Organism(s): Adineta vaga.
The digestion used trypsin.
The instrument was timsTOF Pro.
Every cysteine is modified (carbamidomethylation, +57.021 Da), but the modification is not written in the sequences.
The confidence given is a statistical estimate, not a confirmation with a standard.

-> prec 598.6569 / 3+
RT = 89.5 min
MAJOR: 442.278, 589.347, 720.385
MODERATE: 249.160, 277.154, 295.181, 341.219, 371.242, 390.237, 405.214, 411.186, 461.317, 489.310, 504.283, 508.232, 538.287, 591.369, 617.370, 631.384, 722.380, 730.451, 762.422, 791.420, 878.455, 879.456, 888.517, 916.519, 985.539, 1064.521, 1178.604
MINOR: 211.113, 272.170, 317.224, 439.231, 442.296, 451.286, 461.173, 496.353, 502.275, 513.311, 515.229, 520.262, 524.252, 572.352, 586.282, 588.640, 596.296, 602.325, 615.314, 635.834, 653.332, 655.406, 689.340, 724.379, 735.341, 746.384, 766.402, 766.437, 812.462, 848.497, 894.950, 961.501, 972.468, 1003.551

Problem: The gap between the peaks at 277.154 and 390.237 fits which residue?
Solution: They sit 113.083 apart, and that matches leucine or isoleucine (L/I) (residue mass 113.084).

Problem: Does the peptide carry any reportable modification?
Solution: Negative.

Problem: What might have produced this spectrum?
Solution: LYLVQLGESAMFAVPR
Estimated probability: 0.99

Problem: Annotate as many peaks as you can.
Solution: 249.160 a2, 272.170 y2, 277.154 b2, 295.181 y5^2, 341.219 int. LVQ, 371.242 y3, 390.237 b3, 442.278 y4, 461.317 a4, 489.310 b4, 504.283 int. YLVQ, 524.252 y10-NH3^2, 589.347 y5, 617.370 b5, 653.332 y12^2, 720.385 y6, 730.451 b6, 791.420 y7, 878.455 y8, 888.517 a8, 916.519 b8, 985.539 b9-H2O, 1003.551 b9, 1064.521 y10